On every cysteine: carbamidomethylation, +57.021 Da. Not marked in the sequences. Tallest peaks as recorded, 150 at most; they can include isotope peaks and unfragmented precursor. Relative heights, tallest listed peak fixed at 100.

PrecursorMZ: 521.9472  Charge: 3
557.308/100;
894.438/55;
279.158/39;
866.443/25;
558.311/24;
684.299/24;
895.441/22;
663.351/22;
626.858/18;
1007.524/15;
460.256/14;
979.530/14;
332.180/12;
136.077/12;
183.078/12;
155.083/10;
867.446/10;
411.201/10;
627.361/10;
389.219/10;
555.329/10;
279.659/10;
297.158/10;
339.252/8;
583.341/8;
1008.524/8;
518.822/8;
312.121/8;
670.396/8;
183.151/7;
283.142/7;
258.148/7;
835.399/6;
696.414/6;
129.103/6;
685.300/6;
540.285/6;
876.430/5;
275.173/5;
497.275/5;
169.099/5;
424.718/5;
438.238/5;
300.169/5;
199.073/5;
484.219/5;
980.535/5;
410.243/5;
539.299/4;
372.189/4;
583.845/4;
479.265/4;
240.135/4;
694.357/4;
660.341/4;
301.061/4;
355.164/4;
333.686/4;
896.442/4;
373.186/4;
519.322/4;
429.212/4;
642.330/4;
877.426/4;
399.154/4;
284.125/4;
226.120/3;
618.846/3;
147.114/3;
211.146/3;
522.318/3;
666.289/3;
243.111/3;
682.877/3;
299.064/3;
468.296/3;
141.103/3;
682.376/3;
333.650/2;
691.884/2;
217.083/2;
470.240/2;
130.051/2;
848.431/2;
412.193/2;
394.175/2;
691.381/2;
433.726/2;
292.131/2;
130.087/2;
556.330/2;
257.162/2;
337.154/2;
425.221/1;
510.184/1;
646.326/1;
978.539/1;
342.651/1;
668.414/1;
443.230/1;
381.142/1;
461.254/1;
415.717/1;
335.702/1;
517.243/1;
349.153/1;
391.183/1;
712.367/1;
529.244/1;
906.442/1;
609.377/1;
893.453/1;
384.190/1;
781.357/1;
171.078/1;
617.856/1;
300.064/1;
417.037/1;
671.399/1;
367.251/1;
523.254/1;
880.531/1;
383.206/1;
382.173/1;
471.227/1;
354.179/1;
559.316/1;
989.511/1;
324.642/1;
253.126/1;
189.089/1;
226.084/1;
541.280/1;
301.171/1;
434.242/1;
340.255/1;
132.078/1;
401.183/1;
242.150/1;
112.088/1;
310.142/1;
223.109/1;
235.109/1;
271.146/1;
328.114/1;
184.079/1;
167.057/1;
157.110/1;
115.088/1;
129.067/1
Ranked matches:
* (-17.03)-QAESERPILPANQK - 0.99
Elemental formula: C67H110N20O23
Bond coverage: 12 of 13
Source protein: Microprocessor complex subunit DGCR8 (DGCR8, Q8WYQ5)
Observed mass: 1562.820 Da
Order not shown by the fragments: Q1-A2
Explained peaks:
147.114: y(1)
275.173: y(2)
389.219: y(3)
460.256: y(4)
557.308: y(5)
279.158: y(5)²⁺
670.396: y(6)
335.702: y(6)²⁺
880.531: y(8)
518.822: y(9)²⁺
583.341: y(10)²⁺
626.858: y(11)²⁺
691.381: y(12)²⁺
461.254: y(12)³⁺
183.078: b(2)
312.121: b(3)
399.154: b(4)
684.299: b(6)
342.651: b(6)²⁺
781.357: b(7)
391.183: b(7)²⁺
894.438: b(8)
1007.524: b(9)
129.103: y(1)-H2O
130.087: y(1)-NH3
257.162: y(2)-H2O
258.148: y(2)-NH3
372.189: y(3)-NH3
443.230: y(4)-NH3
540.285: y(5)-NH3
617.856: y(11)-H2O²⁺
682.376: y(12)-H2O²⁺
381.142: b(4)-H2O
510.184: b(5)-H2O
666.289: b(6)-H2O
333.650: b(6)-H2O²⁺
382.173: b(7)-H2O²⁺
876.430: b(8)-H2O
989.511: b(9)-H2O
155.083: a(2)
284.125: a(3)
866.443: a(8)
979.530: a(9)
141.103: int PA-CO
169.099: int PA
183.151: int PI-CO
189.089: int ES-CO
199.073: int ES-H2O
211.146: int PI
217.083: int ES
243.111: int NQ
283.142: int PAN
367.251: int RPI
373.186: int SER
383.206: int ERP
411.201: int PANQ
470.240: int SERP
112.088: Imm-R-NH3
184.079: b(2) iso1
279.659: y(5)²⁺ iso1
519.322: y(9)²⁺ iso1
558.311: y(5) iso1
559.316: y(5) iso2
583.845: y(10)²⁺ iso1
627.361: y(11)²⁺ iso1
671.399: y(6) iso1
682.877: y(12)-H2O²⁺ iso1
685.300: b(6) iso1
691.884: y(12)²⁺ iso1
867.446: a(8) iso1
877.426: b(8)-H2O iso1
895.441: b(8) iso1
896.442: b(8) iso2
980.535: a(9) iso1
1008.524: b(9) iso1

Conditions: The sample material stems from Homo sapiens. The enzyme used for digestion was trypsin. Fragmentation | HCD.